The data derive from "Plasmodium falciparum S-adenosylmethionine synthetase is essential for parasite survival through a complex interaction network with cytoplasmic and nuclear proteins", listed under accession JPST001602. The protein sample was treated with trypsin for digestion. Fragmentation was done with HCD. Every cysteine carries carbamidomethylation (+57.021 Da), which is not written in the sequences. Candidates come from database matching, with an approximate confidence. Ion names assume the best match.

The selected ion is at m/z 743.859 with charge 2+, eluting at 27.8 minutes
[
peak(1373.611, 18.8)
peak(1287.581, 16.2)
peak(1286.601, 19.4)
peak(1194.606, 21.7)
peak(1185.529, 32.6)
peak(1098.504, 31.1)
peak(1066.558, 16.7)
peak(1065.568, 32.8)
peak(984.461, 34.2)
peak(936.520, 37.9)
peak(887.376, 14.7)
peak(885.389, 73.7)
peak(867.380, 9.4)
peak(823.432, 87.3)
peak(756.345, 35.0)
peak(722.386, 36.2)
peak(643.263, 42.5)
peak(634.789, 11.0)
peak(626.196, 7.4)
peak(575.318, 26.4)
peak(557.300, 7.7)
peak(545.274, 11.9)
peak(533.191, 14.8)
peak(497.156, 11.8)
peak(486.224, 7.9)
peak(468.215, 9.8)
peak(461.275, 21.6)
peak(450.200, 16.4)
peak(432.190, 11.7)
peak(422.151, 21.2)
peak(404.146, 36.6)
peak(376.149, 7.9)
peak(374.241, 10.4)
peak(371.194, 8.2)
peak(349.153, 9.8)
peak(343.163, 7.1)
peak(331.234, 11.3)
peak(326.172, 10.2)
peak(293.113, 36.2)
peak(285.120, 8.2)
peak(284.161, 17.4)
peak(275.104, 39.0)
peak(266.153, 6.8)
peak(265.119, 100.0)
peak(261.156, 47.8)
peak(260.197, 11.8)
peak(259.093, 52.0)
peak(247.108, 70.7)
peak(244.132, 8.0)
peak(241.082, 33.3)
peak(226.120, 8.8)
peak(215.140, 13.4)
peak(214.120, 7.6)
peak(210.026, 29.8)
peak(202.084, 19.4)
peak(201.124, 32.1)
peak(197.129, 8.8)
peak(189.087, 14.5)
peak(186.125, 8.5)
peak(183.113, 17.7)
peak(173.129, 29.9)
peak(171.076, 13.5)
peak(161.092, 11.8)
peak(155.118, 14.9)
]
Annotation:
265.119,a2
823.432,y7
261.156,y2
275.104,b2-H2O
936.520,y8
404.146,b3-H2O
293.113,b2
722.386,y6
1065.568,y9
575.318,y5
1194.606,y10
461.275,y4
422.151,b3
450.200,int(TFNS)
533.191,b4-H2O
374.241,y3
349.153,int(FNS)
244.132,y2-NH3
557.300,y5-H2O
Rank 1: EYEEITFNSINK (prob. 99%)
Modifications: none | Monoisotopic mass: 1485.6987 Da | Cleavages seen: 9 of 11 | Observed mass: 1485.703 Da | Order not fixed by the main ion series: E1-Y2, N11-K12